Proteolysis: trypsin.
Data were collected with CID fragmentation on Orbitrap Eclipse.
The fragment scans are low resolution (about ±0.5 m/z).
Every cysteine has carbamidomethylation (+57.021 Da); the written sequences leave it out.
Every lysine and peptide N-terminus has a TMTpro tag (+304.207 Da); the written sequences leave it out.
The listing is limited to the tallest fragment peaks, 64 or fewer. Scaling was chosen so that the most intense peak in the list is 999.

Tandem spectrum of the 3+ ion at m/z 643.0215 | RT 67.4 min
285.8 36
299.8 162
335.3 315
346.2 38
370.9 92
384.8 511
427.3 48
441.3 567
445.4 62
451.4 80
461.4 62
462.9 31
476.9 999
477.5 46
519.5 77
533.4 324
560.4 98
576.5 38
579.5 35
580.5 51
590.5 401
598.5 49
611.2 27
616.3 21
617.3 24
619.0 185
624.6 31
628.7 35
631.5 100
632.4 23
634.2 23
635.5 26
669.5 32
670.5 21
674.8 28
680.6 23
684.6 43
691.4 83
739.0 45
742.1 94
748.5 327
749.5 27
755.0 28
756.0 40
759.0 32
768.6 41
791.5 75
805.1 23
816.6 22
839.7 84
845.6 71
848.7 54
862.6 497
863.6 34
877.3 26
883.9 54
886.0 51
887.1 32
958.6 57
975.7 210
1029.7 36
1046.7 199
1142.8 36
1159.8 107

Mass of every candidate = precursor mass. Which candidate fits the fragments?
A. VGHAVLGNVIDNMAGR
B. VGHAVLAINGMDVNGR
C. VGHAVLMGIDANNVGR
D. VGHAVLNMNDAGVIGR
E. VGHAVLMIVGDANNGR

B, peptide VGHAVLAINGMDVNGR. The number of matched b and y ions is 15 for A, 27 for B, 16 for C, 15 for D and 15 for E.

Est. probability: 0.99
Ion assignments:
y4: 445.4
y5: 560.4
y6: 691.4
y7: 748.5
y8: 862.6
y9: 975.7
y10: 1046.7
y11: 1159.8
b2: 461.4
b3: 598.5
b3²⁺: 299.8
b4: 669.5
b4²⁺: 335.3
b5: 768.6
b5²⁺: 384.8
b6²⁺: 441.3
b7²⁺: 476.9
b8²⁺: 533.4
b9²⁺: 590.5
b10²⁺: 619.0
b11²⁺: 684.6
b12²⁺: 742.1
b13²⁺: 791.5
b14²⁺: 848.7
y9-NH3: 958.6
b14-H2O²⁺: 839.7
y7 M+1: 749.5
y8 M+1: 863.6